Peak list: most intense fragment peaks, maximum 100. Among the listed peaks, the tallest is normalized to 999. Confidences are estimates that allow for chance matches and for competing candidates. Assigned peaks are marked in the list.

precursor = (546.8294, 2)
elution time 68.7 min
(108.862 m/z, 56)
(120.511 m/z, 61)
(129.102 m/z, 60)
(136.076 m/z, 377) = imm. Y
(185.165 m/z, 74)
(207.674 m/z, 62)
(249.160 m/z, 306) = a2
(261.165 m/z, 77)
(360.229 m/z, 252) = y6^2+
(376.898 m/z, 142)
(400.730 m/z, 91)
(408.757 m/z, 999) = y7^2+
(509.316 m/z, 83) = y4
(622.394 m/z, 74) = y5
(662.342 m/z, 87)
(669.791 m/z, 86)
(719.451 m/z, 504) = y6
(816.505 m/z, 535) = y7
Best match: LYPPLNTIR[Label:13C(6)]
Match confidence: almost certain, 99%
Also possible: none close
Modifications: a heavy SILAC label on R9
Elemental formula: C45[13C]6H83N13O13
Monoisotopic mass: 1091.6435 Da
Precursor mass error: +0.7 ppm
Backbone bonds with an ion: 4 of 8
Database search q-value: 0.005
Species: Homo sapiens
Order taken from the database: L1-Y2, N6-R9

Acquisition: The sample analysed here came from Homo sapiens. The sample: strain: MKN-45; material: cells; health: stomach cancer; fraction: fraction 7. Digestion: trypsin. Fragmentation by HCD; spectra measured on Q Exactive.